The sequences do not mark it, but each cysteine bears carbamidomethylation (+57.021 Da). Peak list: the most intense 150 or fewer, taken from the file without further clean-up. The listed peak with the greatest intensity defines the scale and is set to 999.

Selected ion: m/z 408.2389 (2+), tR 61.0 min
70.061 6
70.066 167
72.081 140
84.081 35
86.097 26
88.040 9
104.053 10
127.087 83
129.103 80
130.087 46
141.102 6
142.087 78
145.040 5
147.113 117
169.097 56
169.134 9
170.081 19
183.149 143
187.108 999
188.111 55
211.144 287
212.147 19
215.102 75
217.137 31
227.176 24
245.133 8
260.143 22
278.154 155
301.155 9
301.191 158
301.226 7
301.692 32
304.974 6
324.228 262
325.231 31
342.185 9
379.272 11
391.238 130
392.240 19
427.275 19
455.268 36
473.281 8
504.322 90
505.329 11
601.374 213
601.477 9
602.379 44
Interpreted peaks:
187.11	a_2
211.14	int. PL
324.23	int. PLL
601.37	y_5
70.07	Imm-P
301.19	y_5 2+
278.15	y_2
183.15	int. PL-CO
72.08	Imm-V
391.24	y_3
147.11	y_1
504.32	y_4
129.10	y_1-H2O
215.10	b_2
188.11	a_2 isotope
130.09	y_1-NH3
602.38	y_5 isotope
455.27	int. PLLM
84.08	Imm-K-NH3
301.69	y_5 2+ isotope
217.14	int. LM-CO
325.23	int. PLL isotope
86.10	Imm-L/I
227.18	int. LL
260.14	y_2-H2O
392.24	y_3 isotope
212.15	int. PL isotope
505.33	y_4 isotope
104.05	Imm-M
88.04	a_1
245.13	int. LM
Best match: DVPLLMK
Estimated probability: 0.99
Modifications: none
Mass error: +1.2 ppm
Bonds covered: 5 of 6
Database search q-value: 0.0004
Neutral mass: 814.463 Da
Stretches of unproven order: D1-V2

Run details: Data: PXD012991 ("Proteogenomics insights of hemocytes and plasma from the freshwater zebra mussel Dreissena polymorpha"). The specimen is from Dreissena polymorpha. The protease used was trypsin. Note that the instrument was Q Exactive.